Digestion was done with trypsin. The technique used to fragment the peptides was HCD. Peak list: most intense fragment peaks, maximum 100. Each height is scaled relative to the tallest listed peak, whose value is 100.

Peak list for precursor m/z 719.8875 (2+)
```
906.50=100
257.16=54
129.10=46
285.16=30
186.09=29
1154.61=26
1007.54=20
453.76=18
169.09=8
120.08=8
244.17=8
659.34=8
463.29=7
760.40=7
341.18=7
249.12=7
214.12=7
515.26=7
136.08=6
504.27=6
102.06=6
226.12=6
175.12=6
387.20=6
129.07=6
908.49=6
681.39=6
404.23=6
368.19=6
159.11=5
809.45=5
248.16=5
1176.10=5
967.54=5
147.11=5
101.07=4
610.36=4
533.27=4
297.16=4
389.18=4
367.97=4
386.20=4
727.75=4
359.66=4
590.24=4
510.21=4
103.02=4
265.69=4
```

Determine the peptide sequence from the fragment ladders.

The precursor sits at m/z 719.8875 with charge 2+, so the neutral mass is 1437.760 Da.

Start at 19.018 (water plus a proton) and follow the y series from the C-terminus:
y1 147.11: +128.09 = K
y2 248.16: +101.05 = T
y4 463.29: +215.13 = a gap, perhaps K + S
y5 610.36: +147.07 = F
y6 681.39: +71.03 = A
y? 809.45: +128.06 = a gap, perhaps Q, or A + G
y? 906.50: +97.05 = P
y? 1007.54: +101.04 = T
y? 1154.61: +147.07 = F
Gap between the last y ion and the whole peptide (MH+): 284.16 = a gap, perhaps Q + R

From the N-terminus, the b series, with one proton (1.007) as its origin:
b? 129.07: +128.06 = a gap, perhaps Q, or A + G
b? 186.09: +57.02 = G
b? 285.16: +99.07 = V
b? 533.27: +248.11 = a gap, perhaps F + T

Combined: {128.06}GVFTP{128.06}AF{215.13}TK. These steps give only the mass of each gap.

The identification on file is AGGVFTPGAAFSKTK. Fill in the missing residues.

128.06: AG, 128.059 by calculation
128.06: GA, 128.059 by calculation
215.13: SK, 215.127 by calculation
Peptide mass: 1437.762 Da (calculated).

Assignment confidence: 99%
Annotation: y1 at 147.11; y2 at 248.16; y4 at 463.29; y5 at 610.36; y6 at 681.39; y8 at 809.45; y9 at 906.50; y9^2 at 453.76; y10 at 1007.54; y10^2 at 504.27; y11 at 1154.61; b2 at 129.07; b3 at 186.09; b4 at 285.16; b6 at 533.27; y1-H2O at 129.10; b6-H2O at 515.26; a2 at 101.07; a4 at 257.16; internal GGV at 214.12; internal PGA at 226.12; internal FT at 249.12; internal PGAA at 297.16; imm F at 120.08